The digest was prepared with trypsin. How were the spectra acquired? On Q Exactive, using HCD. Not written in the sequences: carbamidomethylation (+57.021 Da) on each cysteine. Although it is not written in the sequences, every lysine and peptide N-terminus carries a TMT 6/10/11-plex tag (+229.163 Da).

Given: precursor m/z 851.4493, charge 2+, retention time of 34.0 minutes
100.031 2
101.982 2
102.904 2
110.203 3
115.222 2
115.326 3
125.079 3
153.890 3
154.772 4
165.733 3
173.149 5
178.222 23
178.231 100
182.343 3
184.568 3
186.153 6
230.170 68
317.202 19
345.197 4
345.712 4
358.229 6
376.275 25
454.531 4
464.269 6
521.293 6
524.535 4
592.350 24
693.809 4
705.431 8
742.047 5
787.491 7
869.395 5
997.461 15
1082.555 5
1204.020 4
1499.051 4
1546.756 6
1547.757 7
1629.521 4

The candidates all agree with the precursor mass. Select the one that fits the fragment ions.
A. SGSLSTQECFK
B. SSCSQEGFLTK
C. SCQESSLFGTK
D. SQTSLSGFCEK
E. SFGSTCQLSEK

E, i.e. SFGSTCQLSEK.

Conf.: very strong
Interpreted peaks: intact tag at 230.170; b1 at 317.202; y1 at 376.275; b2 at 464.269; b3 at 521.293; y3 at 592.350; y4 at 705.431; b6 at 869.395; b7 at 997.461